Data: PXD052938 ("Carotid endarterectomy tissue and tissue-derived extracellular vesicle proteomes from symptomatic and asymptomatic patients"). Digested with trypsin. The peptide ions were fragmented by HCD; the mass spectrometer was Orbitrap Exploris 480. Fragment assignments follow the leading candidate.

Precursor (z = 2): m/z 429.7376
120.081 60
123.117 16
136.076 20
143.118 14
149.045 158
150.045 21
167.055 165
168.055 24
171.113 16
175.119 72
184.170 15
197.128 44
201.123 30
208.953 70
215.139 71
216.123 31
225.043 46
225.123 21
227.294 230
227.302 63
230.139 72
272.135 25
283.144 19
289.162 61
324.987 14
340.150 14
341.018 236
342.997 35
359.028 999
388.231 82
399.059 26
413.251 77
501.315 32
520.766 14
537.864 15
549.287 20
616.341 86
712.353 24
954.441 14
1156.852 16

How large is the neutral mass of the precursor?
857.461 Da, which is the difference m/z − 1.00728 multiplied by 2.

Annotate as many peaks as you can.
y1+ +R	175.119
y2+ +N	289.162
y3+ +V	388.231
y4+ +L	501.315
y5+ +D	616.341
y2-NH3+	272.135
b2-H2O+	225.123
b3-H2O+	340.150
a2+	215.139

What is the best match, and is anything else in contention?
EIDLVNR - 0.99

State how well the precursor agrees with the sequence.
The theoretical m/z is 429.7376, which gives an error of 0.0 ppm.